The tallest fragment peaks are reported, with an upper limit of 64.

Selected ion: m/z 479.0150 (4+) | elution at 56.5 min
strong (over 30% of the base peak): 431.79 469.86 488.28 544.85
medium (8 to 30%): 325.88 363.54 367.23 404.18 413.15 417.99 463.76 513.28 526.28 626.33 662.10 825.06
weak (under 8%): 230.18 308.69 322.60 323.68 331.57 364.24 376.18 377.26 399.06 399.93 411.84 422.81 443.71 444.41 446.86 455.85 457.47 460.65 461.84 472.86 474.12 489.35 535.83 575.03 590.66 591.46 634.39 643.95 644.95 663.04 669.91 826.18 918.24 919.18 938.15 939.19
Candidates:
#1 [TMT6plex]-EESSYLLESNRK[TMT6plex]: near certain
Modified residues: a TMT 6/10/11-plex tag on the N-terminus and a TMT 6/10/11-plex tag on K12
Error: +0.1 ppm
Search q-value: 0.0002
Source protein: Protein RUFY3 (Rufy3, Q9D394)
Position in protein: 318-329
Protein's organism: Mus musculus
Observed mass: 1912.031 Da
Order not shown by the fragments: E1-S3, S9-R11
Ions assigned: y6+++ (325.88); y7+++ (363.54); y4++ (367.23); y1 (376.18); y1 isotope (377.26); b5++ (413.15); y8+++ (417.99); y5++ (431.79); y9+++ (446.86); b6-H2O++ (460.65); b6++ (469.86); y6++ (488.28); b7++ (526.28); y7++ (544.85); b8++ (590.66); y8++ (626.33); b4 (662.10); b4 isotope (663.04); y9++ (669.91); b5 (825.06); b5 isotope (826.18); b6 (938.15); b6 isotope (939.19)

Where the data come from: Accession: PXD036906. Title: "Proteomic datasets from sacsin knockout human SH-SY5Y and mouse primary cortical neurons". Derived from Mus musculus. The proteins were cleaved with trypsin. For these spectra the fragmentation method was CID. Expect fragment mass errors of up to 0.5 m/z.